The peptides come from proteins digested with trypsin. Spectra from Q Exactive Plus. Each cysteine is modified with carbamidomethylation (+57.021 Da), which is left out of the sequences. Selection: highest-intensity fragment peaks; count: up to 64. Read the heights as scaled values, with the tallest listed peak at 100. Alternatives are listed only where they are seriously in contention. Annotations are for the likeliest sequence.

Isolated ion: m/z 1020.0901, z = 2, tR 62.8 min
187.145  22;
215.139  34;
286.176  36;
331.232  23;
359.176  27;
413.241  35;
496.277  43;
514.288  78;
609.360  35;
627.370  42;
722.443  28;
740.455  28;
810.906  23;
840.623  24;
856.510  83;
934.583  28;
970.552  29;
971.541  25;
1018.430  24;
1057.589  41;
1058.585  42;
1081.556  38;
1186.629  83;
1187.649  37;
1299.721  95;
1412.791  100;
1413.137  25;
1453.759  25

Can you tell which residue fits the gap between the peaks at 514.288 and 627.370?
For a gap of 113.082, the match is leucine or isoleucine (L/I), with residue mass 113.084.

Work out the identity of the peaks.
[(331.23, "y3"), (856.51, "y8"), (970.55, "y9"), (1057.59, "y10"), (1186.63, "y11"), (1299.72, "y12"), (1412.79, "y13"), (215.14, "b2"), (286.18, "b3"), (514.29, "b5"), (627.37, "b6"), (740.46, "b7"), (496.28, "b5-H2O"), (609.36, "b6-H2O"), (722.44, "b7-H2O"), (187.15, "a2"), (413.24, "IALD internal"), (1058.59, "y10 13C")]

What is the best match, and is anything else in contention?
#1 TIALDILLESNPTDLVLAK (0.99)

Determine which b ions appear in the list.
b2, b3, b5, b6 and b7.

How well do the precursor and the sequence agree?
Referenced to the computed m/z of 1020.0854, the error is +4.6 ppm.

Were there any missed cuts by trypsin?
No, none.